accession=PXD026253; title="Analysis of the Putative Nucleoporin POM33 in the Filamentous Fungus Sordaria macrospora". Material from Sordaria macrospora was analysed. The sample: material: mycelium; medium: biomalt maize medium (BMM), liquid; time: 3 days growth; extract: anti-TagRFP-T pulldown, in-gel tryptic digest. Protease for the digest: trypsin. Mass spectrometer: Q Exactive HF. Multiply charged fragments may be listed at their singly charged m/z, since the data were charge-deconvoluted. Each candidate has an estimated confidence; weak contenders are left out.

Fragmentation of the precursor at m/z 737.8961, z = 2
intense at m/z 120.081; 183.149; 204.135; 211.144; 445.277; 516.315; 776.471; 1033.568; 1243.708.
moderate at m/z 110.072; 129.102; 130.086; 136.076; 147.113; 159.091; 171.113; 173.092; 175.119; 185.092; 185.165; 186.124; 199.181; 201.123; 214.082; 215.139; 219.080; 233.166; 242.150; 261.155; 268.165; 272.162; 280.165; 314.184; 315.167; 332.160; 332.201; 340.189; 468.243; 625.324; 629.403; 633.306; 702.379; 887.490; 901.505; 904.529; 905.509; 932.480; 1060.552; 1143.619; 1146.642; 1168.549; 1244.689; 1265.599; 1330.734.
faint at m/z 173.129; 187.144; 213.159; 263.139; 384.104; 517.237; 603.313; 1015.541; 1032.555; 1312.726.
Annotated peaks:
imm. F	120.081
y1-18	129.102
y1-17	130.086
y1	147.113
internal-PI-28	183.149
internal-SP	185.092
y2-18	186.124
y2	204.135
internal-PI	211.144
b3-18	214.082
internal-LQ	242.150
y3-18	314.184
y3-17	315.167
internal-PIE	340.189
y4	445.277
internal-PIEQ	468.243
y5	516.315
y6	629.403
y7	776.471
y8-17	887.490
y8	904.529
y9-18	1015.541
y9	1033.568
b11	1143.619
y10	1146.642
y11	1243.708
y12-18	1312.726
y12	1330.734
Assignment: GSSPIEQFLALQGK, high, 99%
Modifications: none
Precursor error: -3.5 ppm
Bond coverage: 12 of 13
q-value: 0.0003
Protein's organism: Sordaria macrospora
Neutral mass: 1473.778 Da
Order not shown by the fragments: G1-S2